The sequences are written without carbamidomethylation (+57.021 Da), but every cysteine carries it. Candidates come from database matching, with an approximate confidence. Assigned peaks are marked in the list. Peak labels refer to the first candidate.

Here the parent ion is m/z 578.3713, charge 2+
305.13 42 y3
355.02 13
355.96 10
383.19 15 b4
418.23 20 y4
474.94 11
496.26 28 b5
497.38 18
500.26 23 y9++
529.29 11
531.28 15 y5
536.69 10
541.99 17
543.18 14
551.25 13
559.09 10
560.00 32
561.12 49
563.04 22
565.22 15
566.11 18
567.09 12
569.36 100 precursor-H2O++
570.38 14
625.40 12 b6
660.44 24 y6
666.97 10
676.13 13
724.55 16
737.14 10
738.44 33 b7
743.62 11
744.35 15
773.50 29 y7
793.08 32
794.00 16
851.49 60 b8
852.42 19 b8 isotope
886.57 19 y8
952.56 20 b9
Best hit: GVLLLELLTGK
Confidence: 90%
Other contenders: -
Mods: none
Monoisotopic mass: 1154.7275 Da
Precursor error: +0.5 ppm
Matched intensity: 53%
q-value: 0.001
Measured neutral mass: 1154.728 Da
Cleavage: one end was not made by the enzyme
Residues the ladder does not order: G1-V2, G10-K11

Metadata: Digestion: trypsin. The method of fragmentation was CID. Fragment m/z values are accurate only to about 0.5.